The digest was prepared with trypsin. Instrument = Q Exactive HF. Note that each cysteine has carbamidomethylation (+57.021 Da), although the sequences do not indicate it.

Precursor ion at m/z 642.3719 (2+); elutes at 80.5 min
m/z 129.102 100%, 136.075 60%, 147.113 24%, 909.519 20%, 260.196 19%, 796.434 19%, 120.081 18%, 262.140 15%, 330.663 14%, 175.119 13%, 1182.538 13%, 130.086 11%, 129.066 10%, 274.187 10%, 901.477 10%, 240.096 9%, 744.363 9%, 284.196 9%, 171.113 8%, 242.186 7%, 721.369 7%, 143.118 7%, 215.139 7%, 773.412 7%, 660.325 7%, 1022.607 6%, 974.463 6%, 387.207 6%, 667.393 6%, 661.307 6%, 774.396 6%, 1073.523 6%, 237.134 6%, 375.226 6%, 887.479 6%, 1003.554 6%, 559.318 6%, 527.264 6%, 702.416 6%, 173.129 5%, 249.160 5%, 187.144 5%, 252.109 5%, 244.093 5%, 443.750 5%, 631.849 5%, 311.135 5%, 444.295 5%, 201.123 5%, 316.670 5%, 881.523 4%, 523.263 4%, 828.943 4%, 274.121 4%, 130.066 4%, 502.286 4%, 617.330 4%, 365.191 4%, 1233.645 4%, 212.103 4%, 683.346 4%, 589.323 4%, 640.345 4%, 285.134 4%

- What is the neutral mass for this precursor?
  Take the m/z, subtract 1.00728, multiply what remains by 2, and you get 1282.729 Da.

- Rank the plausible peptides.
  LGLVHFEILKD
Chance of being right: 0.99

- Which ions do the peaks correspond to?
  120.081 is immonium F | 143.118 is a2 | 171.113 is b2 | 262.140 is y2 | 284.196 is b3 | 375.226 is y3 | 667.393 is b6 | 796.434 is b7 | 881.523 is a8 | 901.477 is y7 | 909.519 is b8 | 1022.607 is b9

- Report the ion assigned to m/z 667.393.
  The annotation at m/z 667.393 is b6, which stands for the first 6 residues (LGLVHF), charge 1+.

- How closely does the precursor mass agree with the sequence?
  The m/z should be 642.3715 in theory, so the error is +0.6 ppm.

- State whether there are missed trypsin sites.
  After K10; 1 in total.

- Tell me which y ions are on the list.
  y2, y3 and y7.